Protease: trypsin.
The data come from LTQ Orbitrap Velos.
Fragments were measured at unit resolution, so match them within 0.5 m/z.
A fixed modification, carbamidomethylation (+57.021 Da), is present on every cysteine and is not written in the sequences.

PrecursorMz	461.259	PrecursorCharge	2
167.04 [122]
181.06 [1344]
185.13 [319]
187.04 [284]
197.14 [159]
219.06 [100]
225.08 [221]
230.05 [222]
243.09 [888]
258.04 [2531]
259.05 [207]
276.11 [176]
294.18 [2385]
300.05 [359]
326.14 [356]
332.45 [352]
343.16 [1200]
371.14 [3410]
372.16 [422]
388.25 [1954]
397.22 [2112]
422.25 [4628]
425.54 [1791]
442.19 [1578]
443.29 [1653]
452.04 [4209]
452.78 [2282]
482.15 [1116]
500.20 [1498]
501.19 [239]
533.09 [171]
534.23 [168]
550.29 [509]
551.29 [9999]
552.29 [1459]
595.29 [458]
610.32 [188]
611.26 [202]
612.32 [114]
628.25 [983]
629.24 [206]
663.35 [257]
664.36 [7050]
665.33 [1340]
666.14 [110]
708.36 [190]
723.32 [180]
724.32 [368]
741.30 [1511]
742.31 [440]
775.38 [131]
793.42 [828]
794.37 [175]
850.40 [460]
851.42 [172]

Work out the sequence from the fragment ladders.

Precursor: m/z 461.259; charge: 2+; neutral mass: 920.503 Da.

For the y series, read from the C-terminus and start from water plus a proton (19.018):
y 185.13: +166.11 = an open gap
y 422.25: +237.12 = an open gap
y 551.29: +129.04 = E
y 664.36: +113.07 = L/I
y 793.42: +129.06 = E
Going from the last y ion to the whole peptide (MH+): 128.09 = K/Q

b series (read from the N-terminus; start 1.007, a proton):
b2 258.04: +257.03 = maybe A + W, or C(+57.02) + P, or E + K/Q, or R + T; order not shown
b3 371.14: +113.10 = L/I
b4 500.20: +129.06 = E
Last b ion to whole peptide (MH+, less water): 403.30 = an open gap

Sequence with mass gaps: (K/Q)ELE(237.12 Da)(166.11 Da). I and L are not distinguished.

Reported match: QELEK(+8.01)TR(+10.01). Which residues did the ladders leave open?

K(+8.01)T weighs 237.157, for the gap of 237.12.
R(+10.01) weighs 166.109, for the gap of 166.11.
Its calculated mass is 920.505 Da, and the precursor gives 920.503.

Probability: 0.98
Fragment assignments:
551.29 → y4
664.36 → y5
422.25 → y3
452.04 → parent-18^2+
371.14 → b3
258.04 → b2
397.22 → y6^2+
388.25 → y6-18^2+
500.20 → b4
552.29 → y4 isotope
665.33 → y5 isotope
343.16 → a3
482.15 → b4-18
793.42 → y6
372.16 → b3 isotope
185.13 → y1
501.19 → b4 isotope
230.05 → a2
794.37 → y6 isotope